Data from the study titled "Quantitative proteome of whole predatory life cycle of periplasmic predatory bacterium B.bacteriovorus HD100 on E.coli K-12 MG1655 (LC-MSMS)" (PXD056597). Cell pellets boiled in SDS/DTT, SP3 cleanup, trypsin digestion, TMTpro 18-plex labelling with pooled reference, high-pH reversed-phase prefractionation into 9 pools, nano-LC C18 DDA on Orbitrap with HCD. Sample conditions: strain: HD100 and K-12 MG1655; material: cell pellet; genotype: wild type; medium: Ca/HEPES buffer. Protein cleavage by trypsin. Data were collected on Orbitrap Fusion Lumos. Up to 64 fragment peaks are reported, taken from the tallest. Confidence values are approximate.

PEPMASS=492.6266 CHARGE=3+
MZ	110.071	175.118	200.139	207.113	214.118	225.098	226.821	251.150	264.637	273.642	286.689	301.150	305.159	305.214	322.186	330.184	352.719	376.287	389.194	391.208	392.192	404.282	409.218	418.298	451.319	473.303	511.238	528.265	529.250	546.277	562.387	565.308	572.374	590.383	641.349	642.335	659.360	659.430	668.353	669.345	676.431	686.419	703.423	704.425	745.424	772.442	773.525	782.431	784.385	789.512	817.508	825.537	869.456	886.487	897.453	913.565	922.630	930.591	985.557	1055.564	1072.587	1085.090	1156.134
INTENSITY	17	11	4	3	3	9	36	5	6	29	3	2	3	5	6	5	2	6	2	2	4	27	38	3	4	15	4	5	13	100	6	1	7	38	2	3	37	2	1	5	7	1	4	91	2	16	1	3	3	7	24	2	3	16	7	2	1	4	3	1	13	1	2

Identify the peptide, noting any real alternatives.
[TMTpro]-VSVNLIHSFR - 0.99

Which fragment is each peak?
y1 at 175.12, y2 at 322.19, y3 at 409.22, y4 at 546.28, y4++ at 273.64, y5 at 659.36, y5++ at 330.18, y6 at 772.44, y7 at 886.49, y8 at 985.56, y9 at 1072.59, b1 at 404.28, b3 at 590.38, b4 at 704.43, b5 at 817.51, b6 at 930.59, y2-NH3 at 305.16, y3-H2O at 391.21, y3-NH3 at 392.19, y4-H2O at 528.27, y4-NH3 at 529.25, y4-H2O++ at 264.64, y5-H2O at 641.35, y5-NH3 at 642.34, y7-NH3 at 869.46, y9-NH3 at 1055.56, b2-H2O at 473.30, b3-H2O at 572.37, b4-H2O at 686.42, b6-NH3 at 913.57, a1 at 376.29, a3 at 562.39, a4 at 676.43, a5 at 789.51, int(VN) at 214.12, int(HS) at 225.10, int(IH) at 251.15, int(SVN) at 301.15, imm. H at 110.07, tag ion at 305.21

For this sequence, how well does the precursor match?
m/z calculated: 492.6266. Resulting error: -0.1 ppm.

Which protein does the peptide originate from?
Membrane protein containing HD superfamily hydrolase domain (Bd1486, Q6MMY4), residues 129 to 138.